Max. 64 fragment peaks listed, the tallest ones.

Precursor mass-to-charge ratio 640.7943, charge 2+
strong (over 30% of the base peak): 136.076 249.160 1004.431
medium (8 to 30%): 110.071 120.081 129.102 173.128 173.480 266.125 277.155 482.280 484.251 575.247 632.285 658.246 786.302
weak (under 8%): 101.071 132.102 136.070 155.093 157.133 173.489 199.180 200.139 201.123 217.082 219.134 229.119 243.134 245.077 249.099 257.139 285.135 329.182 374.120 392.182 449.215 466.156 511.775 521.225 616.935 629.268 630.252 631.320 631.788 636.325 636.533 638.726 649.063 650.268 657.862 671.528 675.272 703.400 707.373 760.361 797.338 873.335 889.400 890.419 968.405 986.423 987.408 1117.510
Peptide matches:
- YLDEEFHQSL (99%)
Modifications: none; Theoretical neutral mass: 1279.5721 Da; Precursor mass error: +1.5 ppm; Share of listed intensity explained: 72%; Cleavages seen: 8 of 9; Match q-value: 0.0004; Residues whose order the peaks leave open: H7-Q8
Fragment ions:
101.071,Imm-Q
110.071,Imm-H
120.081,Imm-F
132.102,y1
136.076,Imm-Y
201.123,y2-H2O
217.082,int. DE-CO
219.134,y2
229.119,int. LD
245.077,int. DE
249.160,a2
257.139,int. FH-CO
266.125,int. HQ
277.155,b2
285.135,int. FH
329.182,y3-H2O
374.120,int. DEE
392.182,b3
484.251,y4
521.225,b4
575.247,b9^2+
631.320,y5
631.788,precursor-H2O^2+
632.285,precursor-NH3^2+
650.268,b5
760.361,y6
797.338,b6
889.400,y7
986.423,y8-H2O
987.408,y8-NH3
1004.431,y8
1117.510,y9

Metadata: Species of origin: Homo sapiens. Recorded for this sample: run type: fraction series; strain: SK-N-MC expressing HLA-A*02:01; material: cells; health: Ewing sarcoma; treatment: interferon gamma; dose: 100 IU/mL; time: 24 h; extract: HLA class I peptides (bb7.2 immunoprecipitation); fraction: 10. The experiment did not involve protease digestion of the sample. Mass spectrometer: Orbitrap Fusion. Fragmentation method: HCD.